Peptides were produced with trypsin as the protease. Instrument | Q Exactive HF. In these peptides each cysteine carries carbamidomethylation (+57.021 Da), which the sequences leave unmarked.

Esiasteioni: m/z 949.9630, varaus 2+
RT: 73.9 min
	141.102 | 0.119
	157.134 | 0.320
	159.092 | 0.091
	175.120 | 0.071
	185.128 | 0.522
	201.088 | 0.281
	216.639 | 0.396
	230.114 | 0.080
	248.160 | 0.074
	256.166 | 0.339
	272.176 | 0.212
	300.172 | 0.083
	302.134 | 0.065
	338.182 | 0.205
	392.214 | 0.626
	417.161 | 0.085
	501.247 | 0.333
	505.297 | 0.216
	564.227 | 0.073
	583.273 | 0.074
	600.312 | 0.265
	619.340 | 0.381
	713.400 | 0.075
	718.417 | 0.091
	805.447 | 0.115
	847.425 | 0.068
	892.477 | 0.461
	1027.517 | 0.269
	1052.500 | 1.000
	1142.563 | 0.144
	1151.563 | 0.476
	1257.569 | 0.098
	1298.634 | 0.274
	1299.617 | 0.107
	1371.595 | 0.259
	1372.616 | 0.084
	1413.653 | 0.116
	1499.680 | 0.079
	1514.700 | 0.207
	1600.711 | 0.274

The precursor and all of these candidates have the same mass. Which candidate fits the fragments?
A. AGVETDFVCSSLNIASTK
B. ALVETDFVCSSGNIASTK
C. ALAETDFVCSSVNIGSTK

Candidate C.

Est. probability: 99%
Fragment matches: a2 = 157.134 | b2 = 185.128 | int. AE = 201.088 | y2 = 248.160 | b3 = 256.166 | int. AET = 302.134 | y4 = 392.214 | int. AETD = 417.161 | y5 = 505.297 | b6-H2O = 583.273 | y6 = 619.340 | y7 = 718.417 | y8 = 805.447 | b8 = 847.425 | y9 = 892.477 | y10 = 1052.500 | y11 = 1151.563 | y12 = 1298.634 | y13 = 1413.653 | y14 = 1514.700
Probable second peptide in the scan: LWTQNDDGEQIVYYR, 2+, precursor 950.45. Ions: y1 = 175.120 | b2 = 300.172 | y2 = 338.182 | y3 = 501.247 | y4 = 600.312 | y5 = 713.400 | y8 = 1027.517 | y10 = 1257.569 | y12 = 1499.680